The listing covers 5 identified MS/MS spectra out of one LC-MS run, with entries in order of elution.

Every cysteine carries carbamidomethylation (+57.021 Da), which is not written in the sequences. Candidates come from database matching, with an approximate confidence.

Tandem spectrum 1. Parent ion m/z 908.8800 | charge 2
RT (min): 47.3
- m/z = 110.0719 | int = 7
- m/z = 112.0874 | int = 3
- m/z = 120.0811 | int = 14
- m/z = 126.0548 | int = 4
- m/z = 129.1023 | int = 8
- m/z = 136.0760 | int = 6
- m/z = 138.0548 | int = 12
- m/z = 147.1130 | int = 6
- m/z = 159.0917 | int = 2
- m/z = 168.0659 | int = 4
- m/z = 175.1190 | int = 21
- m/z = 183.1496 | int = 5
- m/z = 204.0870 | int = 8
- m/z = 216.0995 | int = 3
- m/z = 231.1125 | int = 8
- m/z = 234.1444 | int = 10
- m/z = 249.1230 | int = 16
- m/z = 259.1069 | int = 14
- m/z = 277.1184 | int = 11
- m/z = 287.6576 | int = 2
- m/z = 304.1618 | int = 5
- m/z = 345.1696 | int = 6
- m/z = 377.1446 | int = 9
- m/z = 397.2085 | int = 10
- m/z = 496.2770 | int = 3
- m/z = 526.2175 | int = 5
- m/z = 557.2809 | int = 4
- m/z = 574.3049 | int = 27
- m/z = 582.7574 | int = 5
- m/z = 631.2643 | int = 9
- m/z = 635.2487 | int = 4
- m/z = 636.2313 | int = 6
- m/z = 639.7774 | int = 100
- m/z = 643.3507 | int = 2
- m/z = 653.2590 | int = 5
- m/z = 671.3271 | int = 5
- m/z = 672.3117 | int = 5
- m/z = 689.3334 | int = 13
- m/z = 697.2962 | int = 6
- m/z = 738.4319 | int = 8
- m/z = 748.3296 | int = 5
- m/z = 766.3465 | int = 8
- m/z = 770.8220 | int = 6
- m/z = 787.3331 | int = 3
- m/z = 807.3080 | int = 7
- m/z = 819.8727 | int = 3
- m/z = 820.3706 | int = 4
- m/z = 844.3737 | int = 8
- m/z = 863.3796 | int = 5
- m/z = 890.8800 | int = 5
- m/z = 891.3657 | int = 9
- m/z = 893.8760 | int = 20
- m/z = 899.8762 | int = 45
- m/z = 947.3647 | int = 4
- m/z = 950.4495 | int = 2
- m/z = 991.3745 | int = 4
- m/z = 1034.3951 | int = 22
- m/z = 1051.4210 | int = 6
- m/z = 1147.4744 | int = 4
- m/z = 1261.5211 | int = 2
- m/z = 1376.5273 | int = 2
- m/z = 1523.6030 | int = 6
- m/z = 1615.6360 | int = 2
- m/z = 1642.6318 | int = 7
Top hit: [+42.0106]-SFFDNISCDDNRER
Estimated probability: 0.99
Neutral mass: 1815.745 Da
Annotation:
  112.0874 imm R-17
  120.0811 imm F
  175.1190 y1
  249.1230 a2
  259.1069 b2-18
  277.1184 b2
  304.1618 y2
  377.1446 internal-FDN
  526.2175 y8^2
  557.2809 y4-17
  574.3049 y4
  582.7574 y9^2
  631.2643 y10-17^2
  635.2487 b5-18
  636.2313 b5-17
  639.7774 y10^2
  653.2590 b5
  671.3271 y5-18
  672.3117 y5-17
  689.3334 y5
  697.2962 y11^2
  748.3296 b6-18
  766.3465 b6
  770.8220 y12^2
  787.3331 y6-17
  899.8762 p-18^2
  947.3647 y7-17
  1034.3951 y8-17
  1051.4210 y8
  1147.4744 y9-17
  1261.5211 y10-17
  1523.6030 y12-17
  1642.6318 b13

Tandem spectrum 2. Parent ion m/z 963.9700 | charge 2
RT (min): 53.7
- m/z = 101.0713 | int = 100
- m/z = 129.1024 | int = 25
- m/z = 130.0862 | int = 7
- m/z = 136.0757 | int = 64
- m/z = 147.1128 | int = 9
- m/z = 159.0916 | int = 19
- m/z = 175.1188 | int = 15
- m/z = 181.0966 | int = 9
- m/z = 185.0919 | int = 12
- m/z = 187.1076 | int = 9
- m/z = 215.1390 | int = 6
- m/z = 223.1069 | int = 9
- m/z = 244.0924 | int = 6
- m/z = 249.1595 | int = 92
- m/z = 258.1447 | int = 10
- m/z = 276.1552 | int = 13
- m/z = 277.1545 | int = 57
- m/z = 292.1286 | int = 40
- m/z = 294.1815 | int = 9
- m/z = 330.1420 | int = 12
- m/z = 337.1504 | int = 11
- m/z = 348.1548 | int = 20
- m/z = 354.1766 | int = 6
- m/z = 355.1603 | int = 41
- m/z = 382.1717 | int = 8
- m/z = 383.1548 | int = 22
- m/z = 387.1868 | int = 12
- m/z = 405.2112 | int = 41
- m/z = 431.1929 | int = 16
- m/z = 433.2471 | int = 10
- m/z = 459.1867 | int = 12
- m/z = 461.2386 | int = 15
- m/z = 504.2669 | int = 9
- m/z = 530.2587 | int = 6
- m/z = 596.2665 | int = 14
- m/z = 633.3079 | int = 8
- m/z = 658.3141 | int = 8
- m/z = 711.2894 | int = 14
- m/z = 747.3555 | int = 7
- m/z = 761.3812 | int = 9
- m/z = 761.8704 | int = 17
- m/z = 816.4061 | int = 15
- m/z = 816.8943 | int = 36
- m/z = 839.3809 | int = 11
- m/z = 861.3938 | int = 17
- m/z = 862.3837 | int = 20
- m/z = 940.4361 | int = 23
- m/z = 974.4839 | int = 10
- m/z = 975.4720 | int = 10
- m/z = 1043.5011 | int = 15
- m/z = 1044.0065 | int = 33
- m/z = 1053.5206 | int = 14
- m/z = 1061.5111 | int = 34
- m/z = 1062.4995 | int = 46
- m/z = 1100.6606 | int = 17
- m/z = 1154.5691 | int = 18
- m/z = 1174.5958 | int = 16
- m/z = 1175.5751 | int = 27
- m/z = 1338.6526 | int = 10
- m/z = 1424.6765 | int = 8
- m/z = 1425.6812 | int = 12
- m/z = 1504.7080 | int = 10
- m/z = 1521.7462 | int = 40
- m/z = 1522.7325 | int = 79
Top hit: IYQPSYLSIN[+0.9840]NEVEEK
Estimated probability: 0.85
Also possible: IYQPSYLSINN[+0.9840]EVEEK (confidence 0.10)
Neutral mass: 1925.925 Da
Annotation for the first candidate:
  101.0713 imm Q
  129.1024 y1-18
  130.0862 y1-17
  136.0757 imm Y
  147.1128 y1
  185.0919 internal-PS
  244.0924 internal-NE
  249.1595 a2
  258.1447 y2-18
  276.1552 y2
  277.1545 b2
  292.1286 internal-YQ
  348.1548 internal-PSY
  387.1868 y3-18
  405.2112 b3
  461.2386 internal-PSYL
  504.2669 y4
  633.3079 y5
  747.3555 y6
  761.8704 y13^2
  816.8943 y14-18^2
  862.3837 y7
  975.4720 y8
  1062.4995 y9
  1175.5751 y10
  1338.6526 y11
  1425.6812 y12
  1504.7080 b13-18
  1522.7325 b13

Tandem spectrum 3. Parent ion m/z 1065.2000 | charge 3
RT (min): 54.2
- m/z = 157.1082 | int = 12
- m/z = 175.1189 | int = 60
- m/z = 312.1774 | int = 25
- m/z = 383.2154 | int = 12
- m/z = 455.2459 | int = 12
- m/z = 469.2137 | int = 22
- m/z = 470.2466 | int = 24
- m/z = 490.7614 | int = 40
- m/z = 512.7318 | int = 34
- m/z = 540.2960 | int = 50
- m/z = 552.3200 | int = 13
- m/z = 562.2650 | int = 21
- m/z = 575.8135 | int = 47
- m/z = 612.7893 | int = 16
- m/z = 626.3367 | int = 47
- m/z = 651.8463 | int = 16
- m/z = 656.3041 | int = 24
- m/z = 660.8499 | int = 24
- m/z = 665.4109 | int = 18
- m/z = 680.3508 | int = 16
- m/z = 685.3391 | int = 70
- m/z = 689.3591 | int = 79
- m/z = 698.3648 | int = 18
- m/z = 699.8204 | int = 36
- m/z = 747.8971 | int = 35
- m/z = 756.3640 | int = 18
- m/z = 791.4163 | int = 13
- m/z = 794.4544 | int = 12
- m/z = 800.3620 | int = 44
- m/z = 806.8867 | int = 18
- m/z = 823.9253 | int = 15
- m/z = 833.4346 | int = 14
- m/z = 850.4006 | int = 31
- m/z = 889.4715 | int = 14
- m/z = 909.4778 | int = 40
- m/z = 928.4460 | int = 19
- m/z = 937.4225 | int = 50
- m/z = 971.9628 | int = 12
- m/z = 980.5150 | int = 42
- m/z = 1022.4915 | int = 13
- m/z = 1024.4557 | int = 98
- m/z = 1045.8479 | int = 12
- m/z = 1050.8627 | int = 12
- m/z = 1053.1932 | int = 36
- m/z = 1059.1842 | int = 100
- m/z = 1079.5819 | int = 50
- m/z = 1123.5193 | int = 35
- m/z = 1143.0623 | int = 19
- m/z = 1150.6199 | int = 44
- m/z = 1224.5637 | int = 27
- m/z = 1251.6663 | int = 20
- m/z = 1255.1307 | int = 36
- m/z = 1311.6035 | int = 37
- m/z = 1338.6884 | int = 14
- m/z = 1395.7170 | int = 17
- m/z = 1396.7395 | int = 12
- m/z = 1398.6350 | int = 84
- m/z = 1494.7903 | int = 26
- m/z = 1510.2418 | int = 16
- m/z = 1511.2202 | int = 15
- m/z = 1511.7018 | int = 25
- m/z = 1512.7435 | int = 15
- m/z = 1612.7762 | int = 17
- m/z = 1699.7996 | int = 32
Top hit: RPQAVIEDAVATSGVSTLSSTVSHDSQSAHR
Estimated probability: 0.99
Neutral mass: 3192.578 Da
Annotation:
  157.1082 y1-18
  175.1189 y1
  312.1774 y2
  383.2154 y3
  455.2459 b8^2
  469.2137 y8^2
  470.2466 y4
  490.7614 b9^2
  512.7318 y9^2
  540.2960 b10^2
  552.3200 b5
  562.2650 y10^2
  575.8135 b11^2
  612.7893 y11^2
  626.3367 b12^2
  656.3041 y12^2
  660.8499 b13-18^2
  665.4109 b6
  685.3391 y6
  689.3591 b14-18^2
  698.3648 b14^2
  699.8204 y13^2
  747.8971 b15^2
  756.3640 y14^2
  791.4163 b16^2
  794.4544 b7
  800.3620 y7
  806.8867 y15^2
  850.4006 y16^2
  889.4715 b18-18^2
  909.4778 b8
  928.4460 y18^2
  937.4225 y8
  971.9628 y19^2
  980.5150 b9
  1022.4915 y20^2
  1024.4557 y9
  1059.1842 p-18^3
  1079.5819 b10
  1123.5193 y10
  1143.0623 y23^2
  1150.6199 b11
  1224.5637 y11
  1251.6663 b12
  1255.1307 b25^2
  1311.6035 y12
  1338.6884 b13
  1395.7170 b14
  1398.6350 y13
  1494.7903 b15
  1510.2418 b30^2
  1612.7762 y15
  1699.7996 y16

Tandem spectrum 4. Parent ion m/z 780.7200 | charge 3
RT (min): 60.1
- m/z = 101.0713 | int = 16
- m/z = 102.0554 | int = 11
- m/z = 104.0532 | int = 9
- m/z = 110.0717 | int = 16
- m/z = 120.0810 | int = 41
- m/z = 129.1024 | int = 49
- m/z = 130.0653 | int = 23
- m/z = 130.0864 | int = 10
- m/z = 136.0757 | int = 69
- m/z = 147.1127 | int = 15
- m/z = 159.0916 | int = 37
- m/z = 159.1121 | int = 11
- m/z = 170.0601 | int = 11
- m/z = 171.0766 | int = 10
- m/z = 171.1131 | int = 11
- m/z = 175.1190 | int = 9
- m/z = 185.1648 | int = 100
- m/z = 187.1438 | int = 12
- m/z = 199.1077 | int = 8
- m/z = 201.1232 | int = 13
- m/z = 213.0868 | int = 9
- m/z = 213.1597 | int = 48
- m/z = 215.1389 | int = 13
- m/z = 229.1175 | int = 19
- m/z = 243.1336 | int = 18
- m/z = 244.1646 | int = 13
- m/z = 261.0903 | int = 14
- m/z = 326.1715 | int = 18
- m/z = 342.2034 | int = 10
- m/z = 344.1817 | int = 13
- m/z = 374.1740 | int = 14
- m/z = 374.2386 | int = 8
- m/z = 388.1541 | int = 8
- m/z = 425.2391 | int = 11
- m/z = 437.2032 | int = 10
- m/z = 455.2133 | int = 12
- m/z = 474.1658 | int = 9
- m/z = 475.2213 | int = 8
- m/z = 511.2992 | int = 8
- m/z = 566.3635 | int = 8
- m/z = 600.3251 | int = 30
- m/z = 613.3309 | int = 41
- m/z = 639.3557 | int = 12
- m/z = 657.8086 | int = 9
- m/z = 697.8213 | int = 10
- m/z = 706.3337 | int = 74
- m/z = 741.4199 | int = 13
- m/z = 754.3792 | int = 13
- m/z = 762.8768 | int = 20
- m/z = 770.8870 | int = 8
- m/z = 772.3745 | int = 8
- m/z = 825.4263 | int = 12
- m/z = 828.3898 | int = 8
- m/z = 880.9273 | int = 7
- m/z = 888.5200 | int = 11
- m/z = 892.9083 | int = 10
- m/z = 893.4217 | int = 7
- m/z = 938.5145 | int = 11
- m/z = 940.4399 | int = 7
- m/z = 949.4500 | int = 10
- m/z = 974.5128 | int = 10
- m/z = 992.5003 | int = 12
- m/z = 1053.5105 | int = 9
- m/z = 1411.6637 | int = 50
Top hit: LVETLEMLPTCDLADQHNIK
Estimated probability: 0.90
Neutral mass: 2339.138 Da
Annotation:
  101.0713 imm Q
  102.0554 imm E
  104.0532 imm M
  110.0717 imm H
  129.1024 y1-18
  130.0864 y1-17
  147.1127 y1
  171.1131 internal-PT-28
  185.1648 a2
  187.1438 internal-TL-28
  199.1077 internal-PT
  201.1232 internal-VE-28
  213.1597 b2
  215.1389 internal-TL
  229.1175 internal-VE
  243.1336 internal-LE
  261.0903 internal-EM
  326.1715 internal-ETL-18
  342.2034 b3
  344.1817 internal-ETL
  374.1740 internal-LEM
  374.2386 y3
  425.2391 b4-18
  474.1658 internal-PTCD
  475.2213 internal-TLEM
  511.2992 y4
  639.3557 y5
  657.8086 y11^2
  697.8213 y12-17^2
  706.3337 y12^2
  754.3792 y6
  762.8768 y13^2
  825.4263 y7
  828.3898 y14^2
  892.9083 y15^2
  938.5145 y8
  949.4500 y16^2
  1411.6637 y12

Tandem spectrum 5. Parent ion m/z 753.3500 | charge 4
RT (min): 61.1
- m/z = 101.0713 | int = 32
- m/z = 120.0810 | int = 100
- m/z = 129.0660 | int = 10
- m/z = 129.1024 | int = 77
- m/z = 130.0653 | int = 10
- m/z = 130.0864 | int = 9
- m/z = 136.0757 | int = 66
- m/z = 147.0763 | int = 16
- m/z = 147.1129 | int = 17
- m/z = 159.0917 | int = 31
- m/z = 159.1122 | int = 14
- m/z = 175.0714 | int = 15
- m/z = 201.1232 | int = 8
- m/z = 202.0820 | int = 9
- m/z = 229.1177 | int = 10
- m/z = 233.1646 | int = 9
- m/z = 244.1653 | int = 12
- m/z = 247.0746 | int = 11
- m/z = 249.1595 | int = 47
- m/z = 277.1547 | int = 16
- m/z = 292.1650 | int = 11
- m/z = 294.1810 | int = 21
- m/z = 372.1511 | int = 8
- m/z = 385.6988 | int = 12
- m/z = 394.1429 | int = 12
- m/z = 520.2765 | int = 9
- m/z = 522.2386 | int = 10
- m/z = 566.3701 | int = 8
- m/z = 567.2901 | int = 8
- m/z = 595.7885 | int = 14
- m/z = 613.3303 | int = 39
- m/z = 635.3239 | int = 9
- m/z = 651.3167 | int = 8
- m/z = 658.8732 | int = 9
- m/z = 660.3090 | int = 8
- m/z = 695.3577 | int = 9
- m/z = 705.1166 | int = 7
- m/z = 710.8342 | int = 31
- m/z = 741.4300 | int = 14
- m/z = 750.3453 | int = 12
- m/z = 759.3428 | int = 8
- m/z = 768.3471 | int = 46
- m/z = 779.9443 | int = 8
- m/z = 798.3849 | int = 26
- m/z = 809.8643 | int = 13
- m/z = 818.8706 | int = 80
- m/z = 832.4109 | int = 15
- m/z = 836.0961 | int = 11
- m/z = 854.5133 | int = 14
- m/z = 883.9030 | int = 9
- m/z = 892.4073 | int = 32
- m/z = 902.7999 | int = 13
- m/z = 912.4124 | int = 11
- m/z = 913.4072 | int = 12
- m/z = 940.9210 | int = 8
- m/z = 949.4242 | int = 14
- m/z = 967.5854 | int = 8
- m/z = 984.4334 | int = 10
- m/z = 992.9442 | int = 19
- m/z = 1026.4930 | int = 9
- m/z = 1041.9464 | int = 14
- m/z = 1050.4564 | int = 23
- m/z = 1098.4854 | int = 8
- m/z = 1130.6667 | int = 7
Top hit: IYKDMFLDSNFTDTESRDHGASWFK
Estimated probability: 0.99
Neutral mass: 3009.371 Da
Annotation:
  101.0713 internal-GA-28
  120.0810 imm F
  129.0660 internal-GA
  129.1024 y1-18
  130.0864 y1-17
  136.0757 imm Y
  147.1129 y1
  159.0917 imm W
  201.1232 internal-LD-28
  202.0820 internal-SN
  229.1177 internal-LD
  247.0746 internal-DM
  249.1595 a2
  277.1547 b2
  292.1650 internal-YK
  294.1810 y2
  394.1429 internal-DMF
  520.2765 b4
  522.2386 internal-KDMF
  567.2901 y4
  595.7885 y10^2
  651.3167 b5
  660.3090 y11^2
  695.3577 y6
  710.8342 y12^2
  759.3428 y13-18^2
  768.3471 y13^2
  798.3849 b6
  809.8643 y14-18^2
  818.8706 y14^2
  832.4109 y7
  892.4073 y15^2
  940.9210 y16-17^2
  949.4242 y16^2
  984.4334 y17-17^2
  992.9442 y17^2
  1026.4930 b8
  1041.9464 y18-17^2
  1050.4564 y18^2
  1098.4854 y19-17^2

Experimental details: The sample was prepared from Homo sapiens. Affinity or immunoprecipitation of ASK complexes from cell lysates, tryptic digestion, stable isotope-labelled peptide standards; size exclusion fractionation; LC-MS/MS on Q Exactive Plus with discovery and parallel reaction monitoring acquisition. Conditions of this sample: tag: FLAG. The enzyme used for digestion was trypsin. Fragmentation was carried out by HCD.